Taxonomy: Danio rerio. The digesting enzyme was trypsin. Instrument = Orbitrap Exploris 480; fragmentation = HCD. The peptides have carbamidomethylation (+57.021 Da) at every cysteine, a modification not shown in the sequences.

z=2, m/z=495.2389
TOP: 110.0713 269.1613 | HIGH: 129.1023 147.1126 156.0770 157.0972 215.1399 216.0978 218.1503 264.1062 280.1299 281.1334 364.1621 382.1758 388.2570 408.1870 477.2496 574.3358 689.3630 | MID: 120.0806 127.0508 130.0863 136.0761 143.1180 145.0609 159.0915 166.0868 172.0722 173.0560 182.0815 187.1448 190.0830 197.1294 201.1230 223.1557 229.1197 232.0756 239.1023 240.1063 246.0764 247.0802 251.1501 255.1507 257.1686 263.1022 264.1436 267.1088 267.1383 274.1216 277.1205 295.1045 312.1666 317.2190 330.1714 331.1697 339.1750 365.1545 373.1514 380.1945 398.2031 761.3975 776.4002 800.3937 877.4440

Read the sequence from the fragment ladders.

Precursor: m/z 495.2389; charge: 2+; neutral mass: 988.463 Da.

The y series is read from the C-terminus and starts from water plus a proton (19.018):
y1 147.1126: +128.0948 = K
y2 218.1503: +71.0377 = A
y3 317.2190: +99.0687 = V
y4 388.2570: +71.0380 = A
y5 574.3358: +186.0788 = W
y6 689.3630: +115.0272 = D
MH+ minus the last y ion: 300.11 = a gap that may be H + Y, or N + W (this step gives no order)

Result: (300.11 Da)DWAVAK, incomplete where a mass is shown.

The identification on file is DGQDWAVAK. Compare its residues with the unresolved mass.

300.11 Da is DGQ, whose residues add up to 300.107.
Total: 988.461 Da calculated, 988.463 Da from the precursor.

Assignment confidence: 0.99
Annotation: 129.10 y1-H2O, 130.09 y1-NH3, 145.06 a2, 147.11 y1, 159.09 Imm-W, 173.06 b2, 201.12 y2-NH3, 218.15 y2, 317.22 y3, 373.15 DWA internal, 388.26 y4, 574.34 y5, 689.36 y6, 800.39 y7-NH3